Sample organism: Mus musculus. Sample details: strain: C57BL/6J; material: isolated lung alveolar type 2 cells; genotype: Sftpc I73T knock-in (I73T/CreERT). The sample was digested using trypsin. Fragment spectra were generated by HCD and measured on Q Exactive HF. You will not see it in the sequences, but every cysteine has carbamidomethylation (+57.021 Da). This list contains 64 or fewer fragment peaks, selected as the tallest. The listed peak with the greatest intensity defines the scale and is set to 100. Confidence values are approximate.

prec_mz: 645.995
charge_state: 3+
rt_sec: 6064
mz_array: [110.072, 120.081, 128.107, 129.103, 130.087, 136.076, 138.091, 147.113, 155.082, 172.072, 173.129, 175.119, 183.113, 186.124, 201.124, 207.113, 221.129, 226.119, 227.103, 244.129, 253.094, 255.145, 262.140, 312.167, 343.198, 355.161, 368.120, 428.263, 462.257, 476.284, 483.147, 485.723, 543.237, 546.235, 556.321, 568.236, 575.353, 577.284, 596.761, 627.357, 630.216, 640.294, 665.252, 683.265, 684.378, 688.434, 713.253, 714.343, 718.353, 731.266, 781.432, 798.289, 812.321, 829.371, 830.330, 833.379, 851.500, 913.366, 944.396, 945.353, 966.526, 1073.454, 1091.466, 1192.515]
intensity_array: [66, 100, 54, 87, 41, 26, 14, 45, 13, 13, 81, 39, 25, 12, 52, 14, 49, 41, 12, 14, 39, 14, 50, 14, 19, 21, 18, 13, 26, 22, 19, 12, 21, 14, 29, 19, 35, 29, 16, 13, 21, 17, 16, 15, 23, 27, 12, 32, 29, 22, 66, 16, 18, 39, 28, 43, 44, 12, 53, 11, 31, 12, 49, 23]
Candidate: DRFAIDDHDYLVSLTR - 99%
Elemental formula: C85H130N24O28
Theoretical neutral mass: 1934.9486 Da
Bond coverage: 8 of 15
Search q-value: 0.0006
Protein match: Phosphatidylinositol 5-phosphate 4-kinase type-2 gamma (Pip4k2c, Q91XU3)
Protein positions: 113-128
Organism: Mus musculus
Neutral mass: 1934.963 Da
Residues the ladder does not order: D1-D6, S13-T15
Identified fragments:
imm. H: 110.072
imm. F: 120.081
imm. Y: 136.076
y1+: 175.119
y3-H2O++: 186.124
int DDH: 368.120
y4+: 476.284
int DDHD: 483.147
b8++: 485.723
b9++: 543.237
y5+: 575.353
y6+: 688.434
b6+: 718.353
b7+: 833.379
y7+: 851.500
y8+: 966.526